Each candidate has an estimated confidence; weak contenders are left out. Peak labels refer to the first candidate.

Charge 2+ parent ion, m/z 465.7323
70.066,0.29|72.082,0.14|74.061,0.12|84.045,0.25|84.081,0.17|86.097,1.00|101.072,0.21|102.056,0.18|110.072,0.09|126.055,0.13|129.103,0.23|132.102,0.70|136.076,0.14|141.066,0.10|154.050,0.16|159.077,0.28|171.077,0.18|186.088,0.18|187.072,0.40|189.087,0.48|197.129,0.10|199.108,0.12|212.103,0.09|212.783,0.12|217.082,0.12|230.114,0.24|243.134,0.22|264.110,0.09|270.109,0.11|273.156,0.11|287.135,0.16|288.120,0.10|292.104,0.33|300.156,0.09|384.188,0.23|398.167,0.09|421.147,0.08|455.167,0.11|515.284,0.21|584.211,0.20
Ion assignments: immonium L/I 86.097, y1 132.102, b2 187.072, immonium P 70.066, a2 159.077, immonium E-H2O 84.045, TQ internal 230.114, QPTG internal 384.188, y2-NH3 243.134, y5 515.284, immonium Q 101.072, GQ internal 186.088, immonium E 102.056, TGQ internal 287.135, PT internal 199.108, immonium T 74.061, b3-H2O 270.109, b3 288.120, b4-H2O 398.167, y3-NH3 300.156, TQ-H2O internal 212.103
Plausible peptides:
#1 GETQPTGQI - 0.98
Formula: C38H63N11O16 | Calculated mass: 929.4454 Da | Error: +5.0 ppm | Explained intensity: 63% | Bond coverage: 4 of 8 | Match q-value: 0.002 | Protein's organism: Homo sapiens | Stretches of unproven order: G1-E2, P5-Q8

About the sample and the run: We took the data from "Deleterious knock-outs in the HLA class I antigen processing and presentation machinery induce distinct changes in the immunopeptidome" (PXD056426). Taxonomy: Homo sapiens. Take into account that no protease digestion was applied to these peptides. The mass spectrometer used was Q Exactive HF, with HCD as the fragmentation method.